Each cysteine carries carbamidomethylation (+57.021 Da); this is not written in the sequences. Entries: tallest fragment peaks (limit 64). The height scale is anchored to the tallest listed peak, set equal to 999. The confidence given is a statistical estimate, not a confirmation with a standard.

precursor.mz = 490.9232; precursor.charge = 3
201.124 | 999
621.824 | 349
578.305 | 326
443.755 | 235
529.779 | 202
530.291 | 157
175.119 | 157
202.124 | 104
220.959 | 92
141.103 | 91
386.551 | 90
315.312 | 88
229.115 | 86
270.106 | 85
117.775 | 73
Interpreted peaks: y1 +R (175.119), y7++ (443.755), y9++ +GD (529.779), y10++ +P (578.305), y11++ +S (621.824), b2 +DI (229.115), a2 (201.124), int PGD (270.106)
Best match: DISPGDLAEELRR (confidence 90%)
Modifications: none
Formula: C61H103N19O23
Monoisotopic mass: 1469.7474 Da
Error: +0.2 ppm
Intensity explained: 78%
Bonds covered: 5 of 12
From protein: Penicillin-binding protein 2x (pbpX, P14677)
Species: Streptococcus pneumoniae
Neutral mass: 1469.748 Da
Residues the ladder does not order: D1-I2, G5-D6, L7-R12

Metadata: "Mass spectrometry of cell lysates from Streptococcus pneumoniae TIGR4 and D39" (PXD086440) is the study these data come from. Species listed for the study: Streptococcus pneumoniae TIGR4 and Streptococcus pneumoniae D39. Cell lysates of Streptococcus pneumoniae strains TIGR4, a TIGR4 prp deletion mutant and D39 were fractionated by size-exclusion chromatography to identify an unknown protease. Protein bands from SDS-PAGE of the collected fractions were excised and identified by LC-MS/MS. Sample conditions: strain: TIGR4; genotype: wild type; material: cell lysate; extract: size-exclusion fractions 4-5, >10 kDa, SDS-PAGE band. Digest: trypsin. The mass spectrometer used for acquisition was Q Exactive HF.